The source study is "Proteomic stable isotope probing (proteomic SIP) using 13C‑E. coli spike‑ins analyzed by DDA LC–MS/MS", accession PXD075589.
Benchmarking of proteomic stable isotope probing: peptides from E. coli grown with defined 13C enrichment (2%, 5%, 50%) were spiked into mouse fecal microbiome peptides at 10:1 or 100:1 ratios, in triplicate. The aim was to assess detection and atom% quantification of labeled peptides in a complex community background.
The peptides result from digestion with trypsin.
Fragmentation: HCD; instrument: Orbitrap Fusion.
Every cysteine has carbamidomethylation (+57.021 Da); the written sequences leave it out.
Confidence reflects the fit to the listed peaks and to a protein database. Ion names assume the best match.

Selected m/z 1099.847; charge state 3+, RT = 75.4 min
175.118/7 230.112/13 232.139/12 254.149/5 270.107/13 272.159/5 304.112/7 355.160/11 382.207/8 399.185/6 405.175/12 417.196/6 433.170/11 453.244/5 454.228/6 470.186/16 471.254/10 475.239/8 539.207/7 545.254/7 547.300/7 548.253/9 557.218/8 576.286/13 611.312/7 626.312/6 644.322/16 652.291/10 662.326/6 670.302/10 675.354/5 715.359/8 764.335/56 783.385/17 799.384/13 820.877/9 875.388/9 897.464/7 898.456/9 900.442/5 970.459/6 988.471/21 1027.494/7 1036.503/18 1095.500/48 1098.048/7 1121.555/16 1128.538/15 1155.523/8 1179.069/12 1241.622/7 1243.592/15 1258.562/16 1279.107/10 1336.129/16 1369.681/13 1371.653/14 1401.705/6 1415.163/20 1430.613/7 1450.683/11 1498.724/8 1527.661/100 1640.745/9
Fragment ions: 175.118 = y1, 232.139 = y2, 475.239 = y4, 576.286 = y5, 675.354 = y6, 1095.500 = y9, 548.253 = y9^2+, 1258.562 = y10, 1430.613 = y12, 1527.661 = y13, 764.335 = y13^2+, 1640.745 = y14, 820.877 = y14^2+, 1155.523 = y20^2+, 304.112 = b3, 417.196 = b4, 545.254 = b5, 644.322 = b6, 715.359 = b7, 875.388 = b8, 988.471 = b9, 399.185 = b4-H2O, 626.312 = b6-H2O, 970.459 = b9-H2O, 270.107 = int PGD, 355.160 = int PEQ, 433.170 = int PGDY, 470.186 = int PEQD, 557.218 = int PEQDS, 670.302 = int PEQDSL
Proposed peptide: SDTIQVACIPEQDSLLPGDYPCYVTGWGR [very strong, 99%]
Mods: only the fixed ones | Share of listed intensity explained: 57% | Bond coverage: 17 of 28 | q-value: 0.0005 | Measured neutral mass: 3296.519 Da | Order not fixed by the main ion series: S1-T3, P10-L15, G18-D19, P21-Y23, G26-W27